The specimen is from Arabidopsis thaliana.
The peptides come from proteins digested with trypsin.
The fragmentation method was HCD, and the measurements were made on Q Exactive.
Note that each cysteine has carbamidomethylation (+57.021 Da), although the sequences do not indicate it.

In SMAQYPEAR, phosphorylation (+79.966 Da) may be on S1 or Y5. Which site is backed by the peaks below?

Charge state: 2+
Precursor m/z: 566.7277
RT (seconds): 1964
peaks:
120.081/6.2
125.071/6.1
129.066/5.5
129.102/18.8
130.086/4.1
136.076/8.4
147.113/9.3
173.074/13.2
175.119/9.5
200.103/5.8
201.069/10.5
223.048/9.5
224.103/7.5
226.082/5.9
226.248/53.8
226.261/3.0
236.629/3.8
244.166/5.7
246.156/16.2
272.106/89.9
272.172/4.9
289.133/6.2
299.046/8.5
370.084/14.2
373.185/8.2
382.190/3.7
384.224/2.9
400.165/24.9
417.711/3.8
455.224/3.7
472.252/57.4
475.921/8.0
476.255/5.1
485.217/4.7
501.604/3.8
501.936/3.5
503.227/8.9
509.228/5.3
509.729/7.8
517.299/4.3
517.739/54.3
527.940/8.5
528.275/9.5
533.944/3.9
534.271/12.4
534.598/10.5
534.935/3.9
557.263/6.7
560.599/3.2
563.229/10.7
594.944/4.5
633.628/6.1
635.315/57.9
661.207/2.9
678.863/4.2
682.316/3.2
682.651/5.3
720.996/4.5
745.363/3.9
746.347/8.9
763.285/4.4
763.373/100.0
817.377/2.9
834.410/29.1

S1 bears the modification, and the peptide is S[Phospho]MAQYPEAR. Ion evidence (y5+ at 635.315, y6+ at 763.373 and y7+ at 834.410) fits S1, not Y5.

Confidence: 0.99
Fragment assignments: 136.076 Y immonium; 175.119 y1+; 200.103 internal AQ; 201.069 b2-H3PO4+; 236.629 y4++; 246.156 y2+; 272.106 b3-H3PO4+; 299.046 b2+; 370.084 b3+; 373.185 y6-H2O++; 382.190 y6++; 400.165 b4-H3PO4+; 417.711 y7++; 455.224 y4-NH3+; 472.252 y4+; 517.739 precursor-H3PO4++; 563.229 b5-H3PO4+; 635.315 y5+; 661.207 b5+; 745.363 y6-H2O+; 746.347 y6-NH3+; 763.373 y6+; 817.377 y7-NH3+; 834.410 y7+